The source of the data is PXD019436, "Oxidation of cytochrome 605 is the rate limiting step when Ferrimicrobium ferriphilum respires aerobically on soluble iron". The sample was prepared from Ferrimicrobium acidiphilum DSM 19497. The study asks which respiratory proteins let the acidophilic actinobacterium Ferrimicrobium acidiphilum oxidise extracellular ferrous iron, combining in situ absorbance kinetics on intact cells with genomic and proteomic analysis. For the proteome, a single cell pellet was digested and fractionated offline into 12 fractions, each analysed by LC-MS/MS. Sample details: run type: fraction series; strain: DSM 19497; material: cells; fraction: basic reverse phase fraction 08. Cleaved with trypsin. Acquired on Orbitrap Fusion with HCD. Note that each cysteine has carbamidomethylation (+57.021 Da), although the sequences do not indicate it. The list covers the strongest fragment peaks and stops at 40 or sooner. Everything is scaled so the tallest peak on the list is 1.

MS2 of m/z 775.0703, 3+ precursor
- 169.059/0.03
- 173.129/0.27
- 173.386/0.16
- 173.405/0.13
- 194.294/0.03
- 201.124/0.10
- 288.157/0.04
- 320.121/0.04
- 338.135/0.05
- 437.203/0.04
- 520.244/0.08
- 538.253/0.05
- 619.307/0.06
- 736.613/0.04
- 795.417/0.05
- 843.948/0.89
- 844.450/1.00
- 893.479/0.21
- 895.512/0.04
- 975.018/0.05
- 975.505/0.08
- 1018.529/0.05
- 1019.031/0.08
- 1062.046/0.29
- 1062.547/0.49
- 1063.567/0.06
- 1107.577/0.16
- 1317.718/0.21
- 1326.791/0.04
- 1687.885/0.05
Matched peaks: 1107.577 -> y9 | 1317.718 -> y11 | 795.417 -> y14^2 | 843.948 -> y15^2 | 893.479 -> y16^2 | 975.018 -> y17^2 | 1018.529 -> y18^2 | 1062.046 -> y19^2 | 201.124 -> b2 | 288.157 -> b3 | 538.253 -> b5 | 520.244 -> b5-H2O | 619.307 -> b6-H2O | 173.129 -> a2 | 338.135 -> internal-SSY | 437.203 -> internal-VSSY | 844.450 -> y15^2+i | 1019.031 -> y18^2+i | 1062.547 -> y19^2+i
Match: TVSSYVPSNAPIPDHEVIIER (90%)
Mods: none
Chemical formula: C103H163N27O34
Calculated mass: 2322.1856 Da
Explained intensity: 86%
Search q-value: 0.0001
Organism: Ferrimicrobium acidiphilum
Measured neutral mass: 2322.189 Da
Specificity: one end was not made by the enzyme
Order not fixed by the main ion series: T1-V2, S8-A10, P11-I12, P13-R21